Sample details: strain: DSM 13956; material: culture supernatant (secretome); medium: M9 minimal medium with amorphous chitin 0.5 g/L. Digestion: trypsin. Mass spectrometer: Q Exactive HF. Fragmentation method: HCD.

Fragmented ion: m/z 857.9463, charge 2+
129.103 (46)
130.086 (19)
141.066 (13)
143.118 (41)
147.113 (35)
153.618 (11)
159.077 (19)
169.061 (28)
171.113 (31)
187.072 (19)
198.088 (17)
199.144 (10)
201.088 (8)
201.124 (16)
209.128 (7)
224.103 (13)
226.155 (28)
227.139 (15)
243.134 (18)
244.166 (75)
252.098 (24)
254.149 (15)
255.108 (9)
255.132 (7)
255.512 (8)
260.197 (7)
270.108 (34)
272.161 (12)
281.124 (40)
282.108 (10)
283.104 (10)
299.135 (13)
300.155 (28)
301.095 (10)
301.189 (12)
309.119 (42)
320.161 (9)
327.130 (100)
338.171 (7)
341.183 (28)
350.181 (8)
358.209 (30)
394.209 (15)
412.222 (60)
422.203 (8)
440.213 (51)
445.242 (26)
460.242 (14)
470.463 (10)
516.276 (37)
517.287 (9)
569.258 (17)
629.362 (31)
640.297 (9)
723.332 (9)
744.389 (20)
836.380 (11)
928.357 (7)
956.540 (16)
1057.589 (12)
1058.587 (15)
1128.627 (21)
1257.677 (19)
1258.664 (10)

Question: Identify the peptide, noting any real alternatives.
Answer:
1. EGTGLEATVLDIASNPK | confident, 99%

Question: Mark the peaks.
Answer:
y1-H2O 129.103
y1-NH3 130.086
internal GL-CO 143.118
y1 147.113
a2 159.077
b2-H2O 169.061
internal GL 171.113
b2 187.072
internal EA 201.088
internal TV 201.124
y2-H2O 226.155
y2-NH3 227.139
internal LE 243.134
y2 244.166
internal TGL-H2O 254.149
b3-H2O 270.108
internal TGL 272.161
internal SNP-H2O 281.124
internal SNP 299.135
internal GLE 300.155
b4-H2O 327.130
y3-NH3 341.183
y3 358.209
b5-H2O 440.213
y4 445.242
y5 516.276
b6-H2O 569.258
y6 629.362
b7-H2O 640.297
y7 744.389
y9 956.540
y10 1057.589
y10 iso1 1058.587
y11 1128.627
y12 1257.677

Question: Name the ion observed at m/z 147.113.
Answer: The ion y1 accounts for m/z 147.113: the last residue (K), charge 1+.

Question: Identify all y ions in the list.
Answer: y1, y2, y3, y4, y5, y6, y7, y9, y10, y11 and y12.

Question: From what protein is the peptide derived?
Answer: Lipoprotein (metQ, A0ABT7Q4K1, Aeromonas bestiarum), residues 156 to 172.